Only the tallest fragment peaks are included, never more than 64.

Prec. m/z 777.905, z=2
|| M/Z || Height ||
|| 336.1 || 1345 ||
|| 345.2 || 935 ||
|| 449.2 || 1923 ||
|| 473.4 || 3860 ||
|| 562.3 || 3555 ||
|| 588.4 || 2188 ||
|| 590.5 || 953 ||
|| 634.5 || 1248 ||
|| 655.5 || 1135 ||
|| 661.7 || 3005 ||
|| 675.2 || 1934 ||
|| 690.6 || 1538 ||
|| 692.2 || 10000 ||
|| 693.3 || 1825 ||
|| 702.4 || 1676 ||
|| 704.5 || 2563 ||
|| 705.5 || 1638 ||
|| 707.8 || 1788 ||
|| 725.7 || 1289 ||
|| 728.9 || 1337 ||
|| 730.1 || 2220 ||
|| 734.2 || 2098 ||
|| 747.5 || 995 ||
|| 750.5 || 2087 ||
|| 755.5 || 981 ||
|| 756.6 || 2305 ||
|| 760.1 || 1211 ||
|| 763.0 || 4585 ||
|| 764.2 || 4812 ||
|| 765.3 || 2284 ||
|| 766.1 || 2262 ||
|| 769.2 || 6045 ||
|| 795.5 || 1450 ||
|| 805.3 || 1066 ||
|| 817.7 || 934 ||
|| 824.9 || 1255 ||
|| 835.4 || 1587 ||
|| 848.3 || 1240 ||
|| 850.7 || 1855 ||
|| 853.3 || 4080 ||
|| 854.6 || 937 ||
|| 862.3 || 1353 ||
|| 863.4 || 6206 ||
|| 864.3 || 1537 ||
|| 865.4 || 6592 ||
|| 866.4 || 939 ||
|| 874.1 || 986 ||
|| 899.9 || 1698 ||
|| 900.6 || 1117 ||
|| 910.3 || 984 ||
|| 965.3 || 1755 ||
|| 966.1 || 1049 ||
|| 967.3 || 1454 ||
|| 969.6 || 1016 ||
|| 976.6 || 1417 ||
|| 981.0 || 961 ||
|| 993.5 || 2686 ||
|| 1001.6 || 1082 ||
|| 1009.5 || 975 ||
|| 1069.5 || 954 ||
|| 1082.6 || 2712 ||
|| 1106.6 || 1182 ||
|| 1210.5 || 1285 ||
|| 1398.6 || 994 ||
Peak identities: y5 = 692.2; y7 = 862.3; y8 = 976.6; y10 = 1210.5; b1 = 345.2; b5 = 764.2; b6 = 863.4; b4-H2O or y5-NH3 = 675.2; b5 isotope = 765.3; b6 isotope = 864.3
Putative IDs: {"(+229.16)-DAYNAVPFSWR": 0.95}
Modifications: a TMT 6/10/11-plex tag on the N-terminus; Formula: C70[13C]4H104N17[15N]O19; Monoisotopic mass: 1553.7830 Da; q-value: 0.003; Protein match: E3 ubiquitin-protein ligase RNF213 (Rnf213, E9Q555); Protein positions: 3650-3660; Observed mass: 1553.795 Da; Order taken from the database: A2-Y3, P7-R11

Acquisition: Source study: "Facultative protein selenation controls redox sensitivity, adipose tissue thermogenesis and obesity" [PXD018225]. Species: Mus musculus. The peptides result from digestion with trypsin. The instrument in this experiment was LTQ Orbitrap Velos; ions were fragmented by CID. Fragment tolerance: 0.5 m/z.